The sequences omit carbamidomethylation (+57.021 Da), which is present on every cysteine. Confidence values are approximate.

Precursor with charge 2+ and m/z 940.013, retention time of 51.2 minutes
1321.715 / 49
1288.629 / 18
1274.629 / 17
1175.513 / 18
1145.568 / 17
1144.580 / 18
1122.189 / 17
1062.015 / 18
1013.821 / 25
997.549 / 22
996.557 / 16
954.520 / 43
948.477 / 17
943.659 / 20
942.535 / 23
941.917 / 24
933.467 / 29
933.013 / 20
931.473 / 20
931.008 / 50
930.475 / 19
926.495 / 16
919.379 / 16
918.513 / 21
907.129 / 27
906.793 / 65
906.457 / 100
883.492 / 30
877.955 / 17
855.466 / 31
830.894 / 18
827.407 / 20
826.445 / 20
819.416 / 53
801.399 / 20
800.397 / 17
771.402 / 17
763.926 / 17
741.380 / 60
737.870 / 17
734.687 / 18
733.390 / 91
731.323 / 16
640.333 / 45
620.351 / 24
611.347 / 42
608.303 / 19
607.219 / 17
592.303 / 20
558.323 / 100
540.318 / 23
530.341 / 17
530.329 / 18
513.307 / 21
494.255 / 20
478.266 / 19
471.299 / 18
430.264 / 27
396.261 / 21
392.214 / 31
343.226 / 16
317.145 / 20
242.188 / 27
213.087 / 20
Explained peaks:
242.188: b2
317.145: internal TQS
392.214: y4
471.299: b4
530.329: a5
540.318: b5-H2O
558.323: b5
611.347: b12-H2O(2+)
620.351: b12(2+)
640.333: y6
741.380: y7
763.926: b15-H2O(2+)
819.416: y16(2+)
883.492: b8
931.008: prec-H2O(2+)
954.520: b9
1321.715: y13
Candidates: {"KITQSPN(deam)LAAITFTGSTK": "70%"}
Precursor neutral mass: 1878.011 Da

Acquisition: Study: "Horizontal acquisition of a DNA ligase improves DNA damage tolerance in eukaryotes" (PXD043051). Sample organism: Adineta vaga. The sample: material: whole animal soluble protein extract. Digestion enzyme: trypsin. The instrument was timsTOF Pro.